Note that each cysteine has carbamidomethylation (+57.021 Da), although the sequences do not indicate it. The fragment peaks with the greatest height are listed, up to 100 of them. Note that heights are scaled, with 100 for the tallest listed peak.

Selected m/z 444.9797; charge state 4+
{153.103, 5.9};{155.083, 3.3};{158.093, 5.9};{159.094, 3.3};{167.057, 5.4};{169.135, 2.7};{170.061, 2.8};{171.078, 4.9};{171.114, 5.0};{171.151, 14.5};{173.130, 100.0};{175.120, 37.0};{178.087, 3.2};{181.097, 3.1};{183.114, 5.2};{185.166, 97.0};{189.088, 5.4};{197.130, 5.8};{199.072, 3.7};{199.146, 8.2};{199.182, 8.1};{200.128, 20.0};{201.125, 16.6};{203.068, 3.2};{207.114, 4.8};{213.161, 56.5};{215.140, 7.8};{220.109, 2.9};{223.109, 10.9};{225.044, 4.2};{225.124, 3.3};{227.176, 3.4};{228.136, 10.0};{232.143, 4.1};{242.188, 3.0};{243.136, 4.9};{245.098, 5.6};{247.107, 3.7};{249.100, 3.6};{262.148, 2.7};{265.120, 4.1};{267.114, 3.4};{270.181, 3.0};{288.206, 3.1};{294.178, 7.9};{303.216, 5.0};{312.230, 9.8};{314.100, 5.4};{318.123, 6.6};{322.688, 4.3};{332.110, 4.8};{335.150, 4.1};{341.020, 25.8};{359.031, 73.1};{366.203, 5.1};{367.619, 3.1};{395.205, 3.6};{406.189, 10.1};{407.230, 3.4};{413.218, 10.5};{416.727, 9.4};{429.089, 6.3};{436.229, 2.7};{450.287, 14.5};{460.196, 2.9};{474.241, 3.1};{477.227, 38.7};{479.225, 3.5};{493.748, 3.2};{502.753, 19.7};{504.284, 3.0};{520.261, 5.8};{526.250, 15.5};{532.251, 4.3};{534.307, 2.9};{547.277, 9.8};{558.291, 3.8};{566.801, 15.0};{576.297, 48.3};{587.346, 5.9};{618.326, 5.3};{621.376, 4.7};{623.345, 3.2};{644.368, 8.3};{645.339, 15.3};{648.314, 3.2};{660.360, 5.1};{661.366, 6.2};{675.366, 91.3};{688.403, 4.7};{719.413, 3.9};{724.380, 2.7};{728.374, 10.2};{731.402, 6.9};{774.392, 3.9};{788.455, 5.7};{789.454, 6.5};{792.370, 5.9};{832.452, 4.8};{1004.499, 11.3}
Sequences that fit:
1. SLESDLKGDTSGHFKR (secure, 99%)
Modifications: none | Chemical formula: C75H121N23O27 | Calculated mass: 1775.8802 Da | Precursor mass error: +5.3 ppm | Matched intensity: 27% | Backbone bonds with an ion: 13 of 15 | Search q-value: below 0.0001 | Measured neutral mass: 1775.890 Da | Stretches of unproven order: S1-L2, S4-D5
Fragment annotation: 173.130: a2, 175.120: y1, 502.753: y9(2+), 201.125: b2, 566.801: y10(2+), 450.287: y3, 1004.499: y9, 416.727: y7(2+), 644.368: y5, 294.178: y4(2+), 731.402: y6, 158.093: y1-NH3, 587.346: y4, 314.100: internal-ESD-H2O, 183.114: b2-H2O, 366.203: y6(2+), 303.216: y2, 832.452: y7, 332.110: internal-ESD, 322.688: y5(2+), 558.291: y10-NH3(2+), 493.748: y9-H2O(2+), 623.345: y11(2+), 474.241: y8(2+), 724.380: y13(2+)

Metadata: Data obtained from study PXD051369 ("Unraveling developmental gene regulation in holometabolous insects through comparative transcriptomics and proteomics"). The sample material stems from Bombyx mori. Experimental condition: material: whole animal; time: egg, freshly laid (white); stage: egg. Cleavage enzyme: trypsin. Setup: Orbitrap Exploris 480, HCD.